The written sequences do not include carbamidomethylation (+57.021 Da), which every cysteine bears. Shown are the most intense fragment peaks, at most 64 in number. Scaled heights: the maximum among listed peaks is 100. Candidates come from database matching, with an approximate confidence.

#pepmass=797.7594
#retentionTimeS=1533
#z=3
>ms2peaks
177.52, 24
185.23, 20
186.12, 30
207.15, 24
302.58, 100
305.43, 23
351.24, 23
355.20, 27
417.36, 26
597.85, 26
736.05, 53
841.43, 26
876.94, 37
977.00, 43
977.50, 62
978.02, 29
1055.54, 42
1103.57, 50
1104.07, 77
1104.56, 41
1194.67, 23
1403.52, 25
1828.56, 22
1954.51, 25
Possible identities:
* GKPGVTVAQDDEPKNLNPDKLR, probability 60%
* anything else, probability 40%
Labelled peaks: 186.12 b2, 355.20 internal EPK, 597.85 y10++, 736.05 y20+++, 841.43 y14++, 876.94 y15++, 977.00 y17++, 977.50 y17++ iso1, 1103.57 y20++, 1104.07 y20++ iso1, 1194.67 y10

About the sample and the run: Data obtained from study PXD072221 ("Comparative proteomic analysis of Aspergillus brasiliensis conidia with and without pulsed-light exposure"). Sample origin: Aspergillus brasiliensis CBS 101740. Proteolysis was carried out with trypsin. The measurements were made on Q Exactive HF.